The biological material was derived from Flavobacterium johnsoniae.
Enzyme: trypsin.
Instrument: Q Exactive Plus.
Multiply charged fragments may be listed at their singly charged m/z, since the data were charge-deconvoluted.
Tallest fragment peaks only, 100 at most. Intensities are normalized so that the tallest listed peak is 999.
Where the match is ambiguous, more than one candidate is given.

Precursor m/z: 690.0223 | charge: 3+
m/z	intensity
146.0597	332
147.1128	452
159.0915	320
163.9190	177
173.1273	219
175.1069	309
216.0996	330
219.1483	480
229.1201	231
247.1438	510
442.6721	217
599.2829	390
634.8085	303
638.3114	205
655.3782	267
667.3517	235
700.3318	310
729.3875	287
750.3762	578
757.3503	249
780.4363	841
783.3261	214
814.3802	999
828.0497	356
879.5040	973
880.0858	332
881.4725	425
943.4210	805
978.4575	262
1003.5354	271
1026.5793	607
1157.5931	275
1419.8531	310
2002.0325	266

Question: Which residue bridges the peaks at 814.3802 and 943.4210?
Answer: The observed gap, 129.0408, agrees with the residue mass of glutamate (E), 129.0426.

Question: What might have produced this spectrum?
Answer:
1) KQQAGPGLVFVEGGTFTM(+15.99)GK - 99%

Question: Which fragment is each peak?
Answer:
147.11: y1
216.10: int(GGT)
219.15: int(VF-CO)
229.12: int(VE)
247.14: int(VF)
599.28: y5
667.35: b7
700.33: y6
750.38: y8-CH4SO
757.35: y7
780.44: b8
814.38: y8
879.50: b9
943.42: y9
1026.58: b10

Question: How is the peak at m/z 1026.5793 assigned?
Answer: The peak at m/z 1026.5793 is b10: the first 10 residues (KQQAGPGLVF), charge 1+.

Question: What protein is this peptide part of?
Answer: GldJ (gldJ, Q8KRM8), residues 55 to 74 (not unique: other genes encoding it, 1).

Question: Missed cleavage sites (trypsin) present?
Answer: Total missed: 1 (after K1).